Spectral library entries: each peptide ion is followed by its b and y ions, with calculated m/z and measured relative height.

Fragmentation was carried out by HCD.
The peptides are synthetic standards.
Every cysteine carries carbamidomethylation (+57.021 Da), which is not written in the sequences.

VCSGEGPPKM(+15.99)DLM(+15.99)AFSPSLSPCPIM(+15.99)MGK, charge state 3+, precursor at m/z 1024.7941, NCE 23
204.1343	10	y2
260.1064	16	b2
335.1747	5	y3
475.2188	23	y8(2+)
482.2101	15	y4
518.7349	5	y9(2+)
533.2025	8	b5
590.2239	10	b6
667.3193	90	y12(2+)
692.3470	33	y6
710.8353	36	y13(2+)
717.8067	10	b13(2+)
753.3253	30	b14(2+)
826.8595	23	b15(2+)
870.3755	51	b16(2+)
912.4244	8	b9
949.4304	100	y8
962.4179	6	b18(2+)
1007.4612	9	y18(2+)
1036.4624	61	y9
1062.4760	12	b20(2+)
1149.5465	12	y10
1236.5785	8	y11
1270.5900	10	y23(2+)
1287.5708	9	b12
1333.6312	82	y12
1420.6633	34	y13
1652.7117	8	b15
1739.7438	12	b16

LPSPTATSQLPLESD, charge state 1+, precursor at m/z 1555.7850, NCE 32
134.0448	5	y1
211.1441	31	b2
298.1761	9	b3
560.2562	69	y5
567.3137	18	b6
668.3614	17	b7
673.3403	33	y6
883.4520	100	b9
996.5360	57	b10

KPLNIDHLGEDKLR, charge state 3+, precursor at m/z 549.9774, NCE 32
175.1190	20	y1
226.1550	5	b2
288.2030	6	y2
359.1981	6	y6(2+)
409.7296	28	b7(2+)
415.7402	13	y7(2+)
416.2980	18	y3
466.2716	4	b8(2+)
484.2696	20	y8(2+)
494.7823	4	b9(2+)
531.3250	8	y4
541.7831	9	y9(2+)
559.3036	5	b10(2+)
598.3251	5	y10(2+)
616.8171	5	b11(2+)
655.3466	30	y11(2+)
660.3675	9	y5
681.3930	21	b6
711.8886	24	y12(2+)
717.3890	85	y6
760.4150	100	y13(2+)
818.4519	25	b7
830.4730	26	y7
967.5320	12	y8
1082.5588	9	y9
1309.6859	4	y11

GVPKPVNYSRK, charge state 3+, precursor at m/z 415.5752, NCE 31
147.1128	18	y1
157.0972	23	b2
254.1499	2	b3
334.1797	3	y5(2+)
383.7140	4	y6(2+)
390.2459	9	y3
432.2403	88	y7(2+)
471.7558	3	b9(2+)
496.2878	24	y8(2+)
544.8142	44	y9(2+)
553.3093	11	y4
667.3522	23	y5
766.4206	6	y6
863.4734	100	y7

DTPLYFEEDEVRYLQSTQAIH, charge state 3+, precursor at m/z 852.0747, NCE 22
156.0768	4	y1
217.0819	4	b2
314.1347	2	b3
340.1979	1	y3
427.2187	4	b4
569.3042	1	y5
590.2820	4	b5
608.8253	1	y10(2+)
656.3362	2	y6
658.3595	1	y11(2+)
722.8808	1	y12(2+)
737.3505	2	b6
747.8410	1	b12(2+)
780.3943	100	y13(2+)
784.3948	2	y7
829.3727	1	b13(2+)
844.9156	4	y14(2+)
909.4368	7	y15(2+)
982.9711	19	y16(2+)
1064.5027	16	y17(2+)
1121.0448	3	y18(2+)
1169.5712	10	y19(2+)

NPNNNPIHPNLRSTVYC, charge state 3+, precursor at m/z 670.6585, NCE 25
179.0485	100	y1
212.1030	21	b2
326.1459	6	b3
342.1118	45	y2
440.1888	7	b4
451.2174	13	b8(2+)
554.2318	6	b5
555.2740	31	y9(2+)
623.8035	18	y10(2+)
680.3455	4	y11(2+)
728.8719	59	y12(2+)
764.3686	7	b7
785.8934	29	y13(2+)
834.9319	15	b15(2+)
842.9149	53	y14(2+)
899.9363	50	y15(2+)
901.4275	10	b8
916.4636	27	b16(2+)
948.4627	9	y16(2+)
1109.5408	29	y9
1246.5997	7	y10

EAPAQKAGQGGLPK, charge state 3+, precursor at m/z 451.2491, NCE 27
147.1128	4	y1
201.0870	10	b2
236.1499	1	y5(2+)
244.1656	22	y2
300.1792	1	y6(2+)
328.6899	1	y7(2+)
357.2496	1	y3
364.2085	1	y8(2+)
414.2711	2	y4
428.2560	20	y9(2+)
471.2926	13	y5
492.2853	17	y10(2+)
527.8038	52	y11(2+)
576.3302	100	y12(2+)
599.3511	2	y6
611.8488	2	y13(2+)
656.3726	10	y7
727.4097	12	y8
855.5047	7	y9
983.5632	1	y10
1054.6003	1	y11